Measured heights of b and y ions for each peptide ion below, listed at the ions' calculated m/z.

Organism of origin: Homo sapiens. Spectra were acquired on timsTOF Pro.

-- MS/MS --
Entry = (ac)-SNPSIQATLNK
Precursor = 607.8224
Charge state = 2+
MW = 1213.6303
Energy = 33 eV
Peak	质荷比	相对强度 (%)	归属
1	874.499	68	y8
2	787.467	100	y7
3	674.383	41	y6
4	669.320	9	b6
5	546.325	72	y5
6	541.262	25	b5
7	428.178	23	b4
8	374.240	30	y3
9	341.146	38	b3
10	261.156	21	y2

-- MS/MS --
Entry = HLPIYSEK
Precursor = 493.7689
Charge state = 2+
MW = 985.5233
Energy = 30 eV
Peak	质荷比	相对强度 (%)	归属
1	849.472	18	y7
2	840.425	4	b7
3	736.388	100	y6
4	711.382	13	b6
5	639.335	22	y5
6	624.350	14	b5
7	526.251	73	y4
8	461.287	20	b4
9	363.187	25	y3
10	276.155	13	y2
11	251.150	34	b2

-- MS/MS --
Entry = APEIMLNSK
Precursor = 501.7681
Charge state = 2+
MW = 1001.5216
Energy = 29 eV
Peak	质荷比	相对强度 (%)	归属
1	931.492	20	y8
2	856.423	38	b8
3	834.439	76	y7
4	705.396	49	y6
5	592.312	100	y5
6	461.272	44	y4
7	348.188	6	y3

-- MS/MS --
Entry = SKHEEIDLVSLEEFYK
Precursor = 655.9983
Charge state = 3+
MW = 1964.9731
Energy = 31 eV
Peak	质荷比	相对强度 (%)	归属
1	1138.574	38	b10
2	1127.598	34	y9
3	1051.542	45	b9
4	1014.514	30	y8
5	952.473	38	b8
6	915.446	24	y7
7	839.389	66	b7
8	828.414	44	y6
9	755.375	45	b13^2+
10	724.362	34	b6
11	715.330	48	y5
12	626.333	26	b11^2+
13	611.278	48	b5
14	586.287	46	y4
15	569.791	34	b10^2+
16	526.275	56	b9^2+
17	476.740	100	b8^2+
18	457.245	43	y3
19	420.198	72	b7^2+
20	414.711	60	y6^2+
21	310.176	28	y2

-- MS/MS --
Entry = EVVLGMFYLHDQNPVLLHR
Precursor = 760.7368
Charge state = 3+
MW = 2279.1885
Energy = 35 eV
Peak	质荷比	相对强度 (%)	归属
1	1026.546	83	y17^2+
2	928.474	54	b16^2+
3	920.470	73	y15^2+
4	891.959	62	y14^2+
5	752.905	100	y12^2+
6	734.467	49	y6
7	441.271	63	b4

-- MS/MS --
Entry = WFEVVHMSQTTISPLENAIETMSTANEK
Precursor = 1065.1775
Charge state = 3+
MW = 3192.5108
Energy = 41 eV
Peak	质荷比	相对强度 (%)	归属
1	1546.736	53	b13
2	1346.620	51	b11
3	1267.099	46	y23^2+
4	1245.572	20	b10
5	1207.589	53	b21^2+
6	1123.530	71	y10
7	1036.001	90	b18^2+
8	1016.466	33	b8
9	1010.446	69	y9
10	1000.483	60	b17^2+
11	943.461	71	b16^2+
12	881.403	100	y8
13	867.914	99	y16^2+
14	824.398	42	y15^2+
15	780.356	57	y7
16	773.872	91	b13^2+
17	730.356	54	b12^2+
18	673.814	77	b11^2+
19	649.315	34	y6
20	562.283	48	y5
21	562.269	78	y10^2+
22	463.198	17	b3
23	461.235	75	y4

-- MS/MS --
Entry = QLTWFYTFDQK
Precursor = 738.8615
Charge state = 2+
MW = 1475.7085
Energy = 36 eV
Peak	质荷比	相对强度 (%)	归属
1	1235.573	61	y9
2	1134.526	82	y8
3	948.446	51	y7
4	801.378	98	y6
5	638.314	54	y5
6	537.267	65	y4
7	529.277	60	b4
8	390.198	65	y3
9	343.198	94	b3
10	275.171	100	y2